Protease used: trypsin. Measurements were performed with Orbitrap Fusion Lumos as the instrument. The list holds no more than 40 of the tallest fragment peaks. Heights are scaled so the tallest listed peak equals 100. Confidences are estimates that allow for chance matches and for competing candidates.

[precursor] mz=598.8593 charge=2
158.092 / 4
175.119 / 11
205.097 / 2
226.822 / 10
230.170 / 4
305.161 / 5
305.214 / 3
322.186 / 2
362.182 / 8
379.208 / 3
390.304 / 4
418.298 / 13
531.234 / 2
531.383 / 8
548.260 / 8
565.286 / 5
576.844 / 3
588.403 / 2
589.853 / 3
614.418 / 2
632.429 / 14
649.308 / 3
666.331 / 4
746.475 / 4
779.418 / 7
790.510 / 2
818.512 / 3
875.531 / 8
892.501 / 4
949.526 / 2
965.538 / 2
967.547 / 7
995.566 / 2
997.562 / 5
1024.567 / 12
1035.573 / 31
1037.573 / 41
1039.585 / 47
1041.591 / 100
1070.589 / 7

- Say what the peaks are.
  158.092	y1-17
175.119	y1
305.161	y2-17
305.214	intact tag
322.186	y2
362.182	y3-17
379.208	y3
390.304	a1
418.298	b1
531.383	b2
548.260	y4-17
565.286	y4
589.853	precursor-18^2
614.418	b3-18
632.429	b3
649.308	y5-17
666.331	y5
779.418	y6
790.510	a4
818.512	b4
875.531	b5

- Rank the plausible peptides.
  [TMTpro]-LLTWGFR
Estimated confidence: 0.99

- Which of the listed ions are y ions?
  y1, y2, y3, y4, y5 and y6.

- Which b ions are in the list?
  b1, b2, b3, b4 and b5.

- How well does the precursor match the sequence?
  The calculated m/z equals 598.8592; accordingly, the error equals +0.2 ppm.

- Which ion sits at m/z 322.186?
  m/z 322.186 represents y2, namely the last 2 residues (FR), charge 1+.